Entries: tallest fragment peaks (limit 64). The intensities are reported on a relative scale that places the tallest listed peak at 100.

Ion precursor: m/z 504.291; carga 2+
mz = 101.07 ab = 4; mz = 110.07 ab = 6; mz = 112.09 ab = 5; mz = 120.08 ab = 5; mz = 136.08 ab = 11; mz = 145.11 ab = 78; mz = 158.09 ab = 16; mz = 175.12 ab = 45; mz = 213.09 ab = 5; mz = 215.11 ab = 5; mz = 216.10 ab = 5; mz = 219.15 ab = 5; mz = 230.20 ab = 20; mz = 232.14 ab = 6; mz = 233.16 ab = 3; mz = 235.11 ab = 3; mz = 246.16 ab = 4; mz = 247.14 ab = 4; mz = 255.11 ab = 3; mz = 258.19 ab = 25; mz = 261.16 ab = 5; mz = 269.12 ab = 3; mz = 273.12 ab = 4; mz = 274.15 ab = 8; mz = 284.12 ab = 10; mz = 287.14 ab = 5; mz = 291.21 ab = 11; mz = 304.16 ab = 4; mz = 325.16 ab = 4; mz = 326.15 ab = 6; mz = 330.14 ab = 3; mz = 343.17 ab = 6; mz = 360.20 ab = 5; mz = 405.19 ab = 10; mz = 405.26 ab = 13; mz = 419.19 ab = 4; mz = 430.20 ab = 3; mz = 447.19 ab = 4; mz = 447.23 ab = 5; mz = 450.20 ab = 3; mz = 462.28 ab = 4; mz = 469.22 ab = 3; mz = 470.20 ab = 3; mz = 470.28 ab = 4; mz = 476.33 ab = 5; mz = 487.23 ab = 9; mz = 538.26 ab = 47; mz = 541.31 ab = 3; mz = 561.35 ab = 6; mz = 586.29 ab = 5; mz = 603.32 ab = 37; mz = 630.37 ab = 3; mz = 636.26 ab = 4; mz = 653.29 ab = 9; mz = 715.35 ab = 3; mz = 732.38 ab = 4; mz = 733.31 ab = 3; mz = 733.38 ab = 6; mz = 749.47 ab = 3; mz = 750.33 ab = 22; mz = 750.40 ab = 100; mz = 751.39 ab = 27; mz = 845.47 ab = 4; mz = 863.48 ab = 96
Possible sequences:
1. [iTRAQ4plex]-IFVGSQGR, 0.99
Calculated monoisotopic mass: 1006.5682 Da; Matched intensity: 43%; Cleavages seen: 6 of 7; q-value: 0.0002; Observed mass: 1006.567 Da; Order not shown by the fragments: V3-G4
Matched peaks: immonium Q at 101.07; immonium R-NH3 at 112.09; immonium F at 120.08; intact tag at 145.11; y1-NH3 at 158.09; y1 at 175.12; y2-NH3 at 215.11; int SQ at 216.10; int FV-CO at 219.15; a1 at 230.20; y2 at 232.14; int FV at 247.14; int GSQ-H2O at 255.11; b1 at 258.19; int GSQ at 273.12; int FVG at 304.16; int GSQG at 330.14; y3-NH3 at 343.17; y3 at 360.20; b2 at 405.26; y4-NH3 at 430.20; y4 at 447.23; a3 at 476.33; y5-NH3 at 487.23; b4 at 561.35; y6-NH3 at 586.29; y6 at 603.32; b5-H2O at 630.37; y7-H2O at 732.38

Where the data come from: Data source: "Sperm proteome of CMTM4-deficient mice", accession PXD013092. Species of origin: Mus musculus. The sample: material: sperm; itraq mix: Cmtm4 knockout and wild type. Digestion enzyme: trypsin. Note that the instrument was Q Exactive.